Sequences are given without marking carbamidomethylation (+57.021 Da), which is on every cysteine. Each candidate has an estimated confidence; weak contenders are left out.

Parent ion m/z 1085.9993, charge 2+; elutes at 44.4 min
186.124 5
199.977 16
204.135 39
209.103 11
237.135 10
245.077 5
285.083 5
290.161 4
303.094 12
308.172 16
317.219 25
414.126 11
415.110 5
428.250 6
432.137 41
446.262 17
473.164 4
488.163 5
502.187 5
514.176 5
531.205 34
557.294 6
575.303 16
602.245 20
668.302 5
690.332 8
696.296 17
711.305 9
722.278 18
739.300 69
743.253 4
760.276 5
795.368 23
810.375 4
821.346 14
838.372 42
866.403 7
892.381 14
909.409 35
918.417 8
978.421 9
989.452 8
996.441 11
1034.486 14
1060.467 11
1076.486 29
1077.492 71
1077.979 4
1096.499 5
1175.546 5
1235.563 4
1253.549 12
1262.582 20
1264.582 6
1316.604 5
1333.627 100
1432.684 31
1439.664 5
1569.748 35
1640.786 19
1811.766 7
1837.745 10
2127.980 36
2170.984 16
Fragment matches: y_2-H2O 186.124; y_2 204.135; internal AH 209.103; internal HV 237.135; internal DE 245.077; b_3-H2O 285.083; b_3 303.094; internal VAH 308.172; y_3 317.219; b_4-H2O 414.126; y_4-H2O 428.250; b_4 432.137; y_4 446.262; internal NNDE 473.164; internal NDEE 488.163; b_5 531.205; y_5-H2O 557.294; y_5 575.303; b_6 602.245; y_6 690.332; a_7 711.305; b_7 739.300; a_8 810.375; b_8 838.372; b_9 909.409; y_8 918.417; b_10-H2O 978.421; y_9 989.452; b_10 996.441; y_10 1076.486; parent-NH3^2+ 1077.492; y_11 1175.546; b_13-H2O 1235.563; y_12 1262.582; y_13-NH3 1316.604; y_13 1333.627; y_14 1432.684; y_15 1569.748; y_16 1640.786; b_18-NH3 1837.745; parent 2170.984
What it could be:
1) (+43.01)-GSDEVAHVASVSANNDEEIGK (85%)
2) other (15%)
Modified residues: carbamylation on the N-terminus | Formula: C87H139N27O38 | Error: +3.0 ppm | Matched intensity: 78% | Observed mass: 2169.984 Da | Order not shown by the fragments: G1-D3, G20-K21

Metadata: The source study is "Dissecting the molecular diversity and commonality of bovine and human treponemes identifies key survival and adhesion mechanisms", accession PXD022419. Proteolysis was carried out with trypsin. Tandem mass spectra were obtained on Q Exactive.